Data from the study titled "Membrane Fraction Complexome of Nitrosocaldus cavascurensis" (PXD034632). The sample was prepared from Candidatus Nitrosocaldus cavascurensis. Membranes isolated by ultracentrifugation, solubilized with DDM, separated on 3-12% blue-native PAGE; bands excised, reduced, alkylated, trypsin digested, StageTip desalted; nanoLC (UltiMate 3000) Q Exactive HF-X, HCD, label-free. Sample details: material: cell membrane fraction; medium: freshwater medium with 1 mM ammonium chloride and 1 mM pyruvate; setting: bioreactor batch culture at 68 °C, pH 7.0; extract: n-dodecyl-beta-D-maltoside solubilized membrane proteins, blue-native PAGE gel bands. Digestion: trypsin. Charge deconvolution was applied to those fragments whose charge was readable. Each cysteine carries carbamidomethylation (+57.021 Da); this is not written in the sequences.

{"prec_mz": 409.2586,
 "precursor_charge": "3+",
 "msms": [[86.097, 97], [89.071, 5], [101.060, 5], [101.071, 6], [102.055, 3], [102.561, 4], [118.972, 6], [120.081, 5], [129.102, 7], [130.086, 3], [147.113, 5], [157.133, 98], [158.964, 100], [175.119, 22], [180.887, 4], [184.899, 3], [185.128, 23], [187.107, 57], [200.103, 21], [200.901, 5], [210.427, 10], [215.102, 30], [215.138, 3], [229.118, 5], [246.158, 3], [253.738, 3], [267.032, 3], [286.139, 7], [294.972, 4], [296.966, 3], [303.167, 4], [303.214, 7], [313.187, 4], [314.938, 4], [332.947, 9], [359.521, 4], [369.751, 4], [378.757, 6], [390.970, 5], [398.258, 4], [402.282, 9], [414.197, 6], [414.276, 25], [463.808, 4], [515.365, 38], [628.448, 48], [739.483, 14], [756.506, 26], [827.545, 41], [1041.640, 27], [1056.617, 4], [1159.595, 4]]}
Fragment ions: y1 +R = 175.119, y2 +K = 303.214, y3 +V = 402.282, y4 +I = 515.365, y5 +I = 628.448, y6 +Q = 756.506, y6^2+ = 378.757, y7 +A = 827.545, y7^2+ = 414.276, y8^2+ +V = 463.808, y9 +D = 1041.640, b2 +AI = 185.128, y6-17 = 739.483, a2 = 157.133, internal DV-28 = 187.107, internal AQ = 200.103, internal DV = 215.102, internal ID = 229.118, internal DVA = 286.139, internal AQI = 313.187, internal DVAQ = 414.197, L/I immonium = 86.097, Q immonium = 101.071
Proposed sequence: AIDVAQIIVKR
Confidence in the match: confident, 99%
PTMs: none
Backbone bonds with an ion: 9 of 10
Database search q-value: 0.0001
Protein: DNA/RNA-binding protein Alba (albA, A0A2K5ART5)
Residues: 53-63